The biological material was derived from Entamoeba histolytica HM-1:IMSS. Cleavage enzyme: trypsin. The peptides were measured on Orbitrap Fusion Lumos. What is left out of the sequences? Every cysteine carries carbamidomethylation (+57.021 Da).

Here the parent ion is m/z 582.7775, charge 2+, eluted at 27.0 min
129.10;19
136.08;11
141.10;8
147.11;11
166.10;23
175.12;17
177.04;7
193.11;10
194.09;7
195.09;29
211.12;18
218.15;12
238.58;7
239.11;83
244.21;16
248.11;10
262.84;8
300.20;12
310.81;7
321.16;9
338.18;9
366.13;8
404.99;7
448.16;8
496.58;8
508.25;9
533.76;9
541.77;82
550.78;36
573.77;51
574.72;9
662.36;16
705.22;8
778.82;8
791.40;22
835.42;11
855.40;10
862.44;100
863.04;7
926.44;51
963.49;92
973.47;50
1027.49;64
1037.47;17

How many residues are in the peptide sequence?
Number of residues: 9.

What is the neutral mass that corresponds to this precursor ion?
From (m/z − 1.00728) × 2 we get 1163.540 Da.

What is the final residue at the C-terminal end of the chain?
Arginine, written R.

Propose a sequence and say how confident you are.
HTAEIQM(ox)YR
Chance of being right: 99%

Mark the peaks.
y1 = 175.12, y2 = 338.18, y6 = 855.40, y7 = 926.44, y8 = 1027.49, b2 = 239.11, y2-NH3 = 321.16, y5-CH4SO = 662.36, y6-CH4SO = 791.40, y7-CH4SO = 862.44, y8-CH4SO = 963.49, a2 = 211.12, p-CH4SO++ = 550.78, p-H2O++ = 573.77, imm. Y = 136.08

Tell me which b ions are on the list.
b2.

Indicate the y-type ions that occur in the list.
y1, y2, y6, y7 and y8.